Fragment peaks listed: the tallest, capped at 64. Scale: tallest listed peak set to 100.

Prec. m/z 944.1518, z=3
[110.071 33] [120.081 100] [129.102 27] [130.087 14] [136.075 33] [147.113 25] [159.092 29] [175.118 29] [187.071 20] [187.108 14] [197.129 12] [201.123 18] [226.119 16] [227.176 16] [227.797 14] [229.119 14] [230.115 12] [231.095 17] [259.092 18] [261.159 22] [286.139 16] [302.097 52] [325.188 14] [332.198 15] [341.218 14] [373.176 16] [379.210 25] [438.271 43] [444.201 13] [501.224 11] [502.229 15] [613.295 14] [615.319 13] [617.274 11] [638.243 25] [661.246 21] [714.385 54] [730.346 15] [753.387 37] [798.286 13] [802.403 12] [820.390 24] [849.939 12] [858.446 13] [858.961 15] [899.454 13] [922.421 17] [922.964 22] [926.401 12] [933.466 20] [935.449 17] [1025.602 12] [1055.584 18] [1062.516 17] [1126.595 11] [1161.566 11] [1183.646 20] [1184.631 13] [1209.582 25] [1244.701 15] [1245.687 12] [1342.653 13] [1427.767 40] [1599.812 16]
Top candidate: DADVSDVAFLVVGDPFGATTHSDLILR
Chance of being right: 90%
Mods: none
Precursor mass error: +5.3 ppm
Matched intensity: 33%
Cleavages seen: 8 of 26
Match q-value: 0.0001
Protein: Diphthine methyl ester synthase (Dph5, Q9CWQ0)
Protein positions: 71-97
Organism: Mus musculus
Measured neutral mass: 2829.434 Da
Interpreted peaks: 175.118 = y1, 1055.584 = y9, 1183.646 = y11, 1427.767 = y13, 714.385 = y13(2+), 1599.812 = y15, 849.939 = y16(2+), 187.071 = b2, 302.097 = b3, 230.115 = int. GAT, 286.139 = int. ADV, 332.198 = int. AFL, 110.071 = immonium H, 120.081 = immonium F

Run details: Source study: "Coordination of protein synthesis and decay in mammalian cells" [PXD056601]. The origin of the sample is Mus musculus. Enzymatic digestion was performed using trypsin. Mass spectrometer: Orbitrap Exploris 480. Fragmentation method: HCD.